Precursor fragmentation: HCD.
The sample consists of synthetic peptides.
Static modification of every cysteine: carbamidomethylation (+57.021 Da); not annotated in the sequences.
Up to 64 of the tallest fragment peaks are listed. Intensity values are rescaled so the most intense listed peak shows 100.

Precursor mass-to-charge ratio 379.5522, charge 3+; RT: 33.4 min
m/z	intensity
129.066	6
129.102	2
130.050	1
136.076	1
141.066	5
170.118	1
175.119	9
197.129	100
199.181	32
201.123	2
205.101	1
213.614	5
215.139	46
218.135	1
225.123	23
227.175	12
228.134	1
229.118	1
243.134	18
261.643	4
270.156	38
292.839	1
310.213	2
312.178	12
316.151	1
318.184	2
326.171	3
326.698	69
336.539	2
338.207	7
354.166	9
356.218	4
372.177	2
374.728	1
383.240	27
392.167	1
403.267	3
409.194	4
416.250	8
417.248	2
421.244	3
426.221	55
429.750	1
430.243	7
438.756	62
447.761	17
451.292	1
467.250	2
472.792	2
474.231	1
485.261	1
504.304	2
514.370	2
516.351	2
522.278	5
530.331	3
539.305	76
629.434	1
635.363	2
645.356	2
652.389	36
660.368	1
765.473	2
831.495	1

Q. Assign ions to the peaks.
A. 175.119 [y1 +R] | 312.178 [y2 +H] | 426.221 [y3 +N] | 213.614 [y3^2] | 539.305 [y4 +L] | 270.156 [y4^2] | 652.389 [y5 +I] | 326.698 [y5^2] | 765.473 [y6 +I] | 383.240 [y6^2] | 447.761 [y7^2 +E] | 504.304 [y8^2 +L] | 336.539 [y8^3] | 243.134 [b2 +EL] | 372.177 [b3 +E] | 485.261 [b4 +I] | 409.194 [y3-NH3] | 205.101 [y3-NH3^2] | 522.278 [y4-NH3] | 261.643 [y4-NH3^2] | 635.363 [y5-NH3] | 318.184 [y5-NH3^2] | 374.728 [y6-NH3^2] | 438.756 [y7-H2O^2] | 225.123 [b2-H2O] | 354.166 [b3-H2O] | 467.250 [b4-H2O] | 215.139 [a2] | 199.181 [internal-II-CO] | 227.175 [internal-II] | 228.134 [internal-LN] | 338.207 [internal-LEI-H2O] | 356.218 [internal-LEI]

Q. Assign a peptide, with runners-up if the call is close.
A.
1. ELEIILNHR: near certain, 99%